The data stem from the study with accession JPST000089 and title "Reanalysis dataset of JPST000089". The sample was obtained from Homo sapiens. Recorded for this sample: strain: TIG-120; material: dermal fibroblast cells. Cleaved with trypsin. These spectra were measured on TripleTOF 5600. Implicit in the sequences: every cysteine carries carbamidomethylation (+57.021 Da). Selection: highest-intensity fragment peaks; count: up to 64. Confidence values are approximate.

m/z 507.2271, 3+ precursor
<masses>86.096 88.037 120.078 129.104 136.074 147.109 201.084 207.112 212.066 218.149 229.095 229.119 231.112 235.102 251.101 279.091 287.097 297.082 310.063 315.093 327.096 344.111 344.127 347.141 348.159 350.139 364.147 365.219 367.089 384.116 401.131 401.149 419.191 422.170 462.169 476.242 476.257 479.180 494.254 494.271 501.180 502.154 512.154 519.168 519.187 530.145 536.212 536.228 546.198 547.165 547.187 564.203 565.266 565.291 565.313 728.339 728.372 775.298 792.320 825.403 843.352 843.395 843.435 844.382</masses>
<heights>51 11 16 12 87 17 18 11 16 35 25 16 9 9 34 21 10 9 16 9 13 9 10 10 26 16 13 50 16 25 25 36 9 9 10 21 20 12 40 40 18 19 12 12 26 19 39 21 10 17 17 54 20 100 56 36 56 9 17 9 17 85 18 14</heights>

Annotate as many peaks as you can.
ion	m/z
y2 +AK	218.149
y3 +F	365.219
y4 +E	494.254
y5 +A	565.291
y6 +Y	728.372
y7 +D	843.395
b2 +NN	229.095
b4 +DG	401.149
b5 +Y	564.203
b7 +ID	792.320
y1-H2O	129.104
y4-H2O	476.257
b2-NH3	212.066
b3-NH3	327.096
b4-NH3	384.116
b5-H2O	546.198
b5-NH3	547.187
b7-NH3	775.298
a5	536.212
internal ID	229.119
internal NDG	287.097
internal AEF	348.159
internal AEFA	419.191
internal DYAE	479.180
immonium L/I	86.096
immonium Y	136.074

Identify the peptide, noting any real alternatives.
NNDGYIDYAEFAK [0.99]

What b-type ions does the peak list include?
b2, b4, b5 and b7.

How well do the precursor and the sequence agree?
With a calculated m/z of 507.2282, the error comes to -2.1 ppm.

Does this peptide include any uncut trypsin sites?
Zero missed sites.